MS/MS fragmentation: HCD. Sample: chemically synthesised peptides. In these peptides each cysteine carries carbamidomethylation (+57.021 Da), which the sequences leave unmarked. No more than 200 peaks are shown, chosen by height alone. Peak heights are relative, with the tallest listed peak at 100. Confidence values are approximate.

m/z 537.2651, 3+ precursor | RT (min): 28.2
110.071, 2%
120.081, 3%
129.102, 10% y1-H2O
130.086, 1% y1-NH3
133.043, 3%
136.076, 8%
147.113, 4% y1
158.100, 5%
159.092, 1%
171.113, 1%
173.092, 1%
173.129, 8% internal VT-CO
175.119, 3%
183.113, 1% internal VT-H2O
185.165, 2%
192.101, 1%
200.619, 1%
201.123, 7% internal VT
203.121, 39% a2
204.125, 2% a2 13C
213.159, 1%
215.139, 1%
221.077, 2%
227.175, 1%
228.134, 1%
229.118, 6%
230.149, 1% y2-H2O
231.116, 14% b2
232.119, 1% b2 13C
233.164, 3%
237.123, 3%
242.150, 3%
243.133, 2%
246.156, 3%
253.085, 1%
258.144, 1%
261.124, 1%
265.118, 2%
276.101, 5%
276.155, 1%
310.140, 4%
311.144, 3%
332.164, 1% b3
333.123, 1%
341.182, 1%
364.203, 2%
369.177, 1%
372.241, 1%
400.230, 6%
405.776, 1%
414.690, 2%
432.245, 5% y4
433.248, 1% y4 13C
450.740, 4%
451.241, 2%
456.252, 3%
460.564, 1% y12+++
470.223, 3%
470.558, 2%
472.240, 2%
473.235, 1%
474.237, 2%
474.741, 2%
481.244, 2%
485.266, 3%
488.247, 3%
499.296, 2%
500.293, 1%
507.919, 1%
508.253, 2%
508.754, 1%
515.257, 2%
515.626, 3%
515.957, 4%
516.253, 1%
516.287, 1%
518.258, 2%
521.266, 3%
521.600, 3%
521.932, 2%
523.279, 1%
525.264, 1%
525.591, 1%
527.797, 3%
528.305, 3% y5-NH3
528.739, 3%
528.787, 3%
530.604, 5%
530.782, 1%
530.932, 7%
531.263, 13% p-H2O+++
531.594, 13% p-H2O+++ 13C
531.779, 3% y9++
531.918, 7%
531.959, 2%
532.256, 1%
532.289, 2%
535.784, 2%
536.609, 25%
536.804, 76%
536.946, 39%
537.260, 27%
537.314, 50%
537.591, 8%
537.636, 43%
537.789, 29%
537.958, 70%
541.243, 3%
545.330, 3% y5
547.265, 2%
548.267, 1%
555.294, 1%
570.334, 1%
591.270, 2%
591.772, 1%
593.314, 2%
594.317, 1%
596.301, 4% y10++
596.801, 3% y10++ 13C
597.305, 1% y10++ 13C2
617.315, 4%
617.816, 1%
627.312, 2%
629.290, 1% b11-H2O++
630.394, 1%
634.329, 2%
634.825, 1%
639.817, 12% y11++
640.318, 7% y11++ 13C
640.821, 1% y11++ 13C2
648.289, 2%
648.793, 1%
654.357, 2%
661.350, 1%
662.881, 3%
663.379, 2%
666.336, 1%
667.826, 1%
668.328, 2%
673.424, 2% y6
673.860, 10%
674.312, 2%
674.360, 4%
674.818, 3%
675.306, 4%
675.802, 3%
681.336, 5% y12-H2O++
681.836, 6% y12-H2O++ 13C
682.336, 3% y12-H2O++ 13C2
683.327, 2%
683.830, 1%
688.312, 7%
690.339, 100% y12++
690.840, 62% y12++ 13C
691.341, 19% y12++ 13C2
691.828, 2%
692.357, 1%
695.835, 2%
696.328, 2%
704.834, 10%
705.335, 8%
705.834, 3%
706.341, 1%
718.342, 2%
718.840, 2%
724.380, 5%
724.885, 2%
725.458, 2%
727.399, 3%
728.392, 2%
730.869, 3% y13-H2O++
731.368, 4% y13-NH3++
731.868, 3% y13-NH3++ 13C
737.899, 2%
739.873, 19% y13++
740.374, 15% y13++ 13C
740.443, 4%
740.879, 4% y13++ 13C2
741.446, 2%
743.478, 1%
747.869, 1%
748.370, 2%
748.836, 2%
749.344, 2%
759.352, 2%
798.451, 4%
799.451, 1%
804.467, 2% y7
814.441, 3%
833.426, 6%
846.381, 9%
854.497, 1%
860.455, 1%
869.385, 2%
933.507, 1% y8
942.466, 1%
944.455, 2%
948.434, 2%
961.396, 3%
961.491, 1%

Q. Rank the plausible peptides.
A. MVTSEEEMKLPSTK
Reliability: 0.99